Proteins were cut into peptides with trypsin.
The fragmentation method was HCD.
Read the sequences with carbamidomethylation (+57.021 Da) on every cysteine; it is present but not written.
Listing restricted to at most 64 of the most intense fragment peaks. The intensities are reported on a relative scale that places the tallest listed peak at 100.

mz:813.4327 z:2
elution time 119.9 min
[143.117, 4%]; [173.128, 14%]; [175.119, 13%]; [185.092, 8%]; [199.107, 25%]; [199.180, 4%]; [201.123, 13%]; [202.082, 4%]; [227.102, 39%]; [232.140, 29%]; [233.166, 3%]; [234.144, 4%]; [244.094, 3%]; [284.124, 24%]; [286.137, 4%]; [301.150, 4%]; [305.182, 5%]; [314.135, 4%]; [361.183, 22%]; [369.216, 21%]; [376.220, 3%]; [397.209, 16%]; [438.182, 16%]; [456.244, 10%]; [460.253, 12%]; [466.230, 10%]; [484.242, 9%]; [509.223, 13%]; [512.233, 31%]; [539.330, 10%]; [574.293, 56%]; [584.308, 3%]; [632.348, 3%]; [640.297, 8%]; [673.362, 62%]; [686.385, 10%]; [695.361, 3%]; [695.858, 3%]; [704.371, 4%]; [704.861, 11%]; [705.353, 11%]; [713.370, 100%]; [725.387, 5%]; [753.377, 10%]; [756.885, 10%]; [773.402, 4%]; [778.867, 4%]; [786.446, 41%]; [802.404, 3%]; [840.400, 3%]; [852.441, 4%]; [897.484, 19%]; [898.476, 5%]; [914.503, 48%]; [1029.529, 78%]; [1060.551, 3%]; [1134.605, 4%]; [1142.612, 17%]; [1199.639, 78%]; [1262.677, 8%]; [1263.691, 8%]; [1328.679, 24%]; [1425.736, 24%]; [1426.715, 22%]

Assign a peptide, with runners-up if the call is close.
ISPEGLDQLVNVEGR
Probability correct: 0.90
Other contenders: none close

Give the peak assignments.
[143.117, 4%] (none); [173.128, 14%] (a2); [175.119, 13%] (y1); [185.092, 8%] (int SP); [199.107, 25%] (int PE-CO); [199.180, 4%] (none); [201.123, 13%] (b2); [202.082, 4%] (none); [227.102, 39%] (int PE); [232.140, 29%] (y2); [233.166, 3%] (none); [234.144, 4%] (none); [244.094, 3%] (int DQ); [284.124, 24%] (int PEG); [286.137, 4%] (int GLD); [301.150, 4%] (none); [305.182, 5%] (none); [314.135, 4%] (int SPE); [361.183, 22%] (y3); [369.216, 21%] (none); [376.220, 3%] (none); [397.209, 16%] (int PEGL); [438.182, 16%] (none); [456.244, 10%] (a5); [460.253, 12%] (y4); [466.230, 10%] (b5-H2O); [484.242, 9%] (b5); [509.223, 13%] (none); [512.233, 31%] (int PEGLD); [539.330, 10%] (none); [574.293, 56%] (y5); [584.308, 3%] (none); [632.348, 3%] (none); [640.297, 8%] (int PEGLDQ); [673.362, 62%] (y6); [686.385, 10%] (none); [695.361, 3%] (none); [695.858, 3%] (none); [704.371, 4%] (none); [704.861, 11%] (y13-NH3(2+)); [705.353, 11%] (none); [713.370, 100%] (y13(2+)); [725.387, 5%] (none); [753.377, 10%] (none); [756.885, 10%] (y14(2+)); [773.402, 4%] (none); [778.867, 4%] (none); [786.446, 41%] (y7); [802.404, 3%] (none); [840.400, 3%] (none); [852.441, 4%] (none); [897.484, 19%] (y8-NH3); [898.476, 5%] (none); [914.503, 48%] (y8); [1029.529, 78%] (y9); [1060.551, 3%] (none); [1134.605, 4%] (none); [1142.612, 17%] (y10); [1199.639, 78%] (y11); [1262.677, 8%] (none); [1263.691, 8%] (none); [1328.679, 24%] (y12); [1425.736, 24%] (y13); [1426.715, 22%] (none)

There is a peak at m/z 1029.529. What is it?
The peak at m/z 1029.529 comes from y9, that is, the last 9 residues (DQLVNVEGR), charge 1+.

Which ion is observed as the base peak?
The signal at m/z 713.370 is annotated y13(2+): the last 13 residues (PEGLDQLVNVEGR), charge 2+.

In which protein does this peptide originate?
Uncharacterized protein (Bd2496, Q6MKB0, Bdellovibrio bacteriovorus), residues 116 to 130.